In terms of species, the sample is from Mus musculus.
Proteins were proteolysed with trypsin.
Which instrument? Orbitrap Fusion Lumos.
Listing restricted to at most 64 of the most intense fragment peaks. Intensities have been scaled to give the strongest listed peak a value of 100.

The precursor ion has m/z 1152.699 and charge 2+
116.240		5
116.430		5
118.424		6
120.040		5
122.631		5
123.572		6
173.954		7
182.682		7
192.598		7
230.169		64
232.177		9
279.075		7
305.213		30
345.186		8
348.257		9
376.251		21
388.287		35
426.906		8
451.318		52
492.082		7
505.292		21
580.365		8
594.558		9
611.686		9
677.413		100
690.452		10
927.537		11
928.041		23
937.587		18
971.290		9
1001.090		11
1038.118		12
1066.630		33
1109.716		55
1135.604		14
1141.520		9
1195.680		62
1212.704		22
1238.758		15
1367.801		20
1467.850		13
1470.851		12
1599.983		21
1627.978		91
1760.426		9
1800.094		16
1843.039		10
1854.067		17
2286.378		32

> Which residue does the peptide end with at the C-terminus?
Lysine, symbol K.

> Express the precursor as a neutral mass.
2303.383 Da, where the mass equals 2 times (m/z − 1.00728).

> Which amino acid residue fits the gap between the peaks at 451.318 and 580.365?
Observed difference: 129.047. Matching residue: glutamate (E). Residue mass: 129.043.

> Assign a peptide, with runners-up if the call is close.
1. [TMTpro]-AEK[TMTpro]EEK[TMTpro]PEK[TMTpro], probability 99%

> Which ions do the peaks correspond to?
  451.318 y1
  580.365 y2
  677.413 y3
  1109.716 y4
  1238.758 y5
  1367.801 y6
  1800.094 y7
  376.251 b1
  505.292 b2
  937.587 b3
  1066.630 b4
  1195.680 b5
  1627.978 b6
  1854.067 b8
  927.537 b8(2+)
  348.257 a1
  1599.983 a6
  305.213 intact tag
  928.041 b8(2+) iso1

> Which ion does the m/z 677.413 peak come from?
The peak at m/z 677.413 belongs to y3, i.e. the last 3 residues (PEK), charge 1+.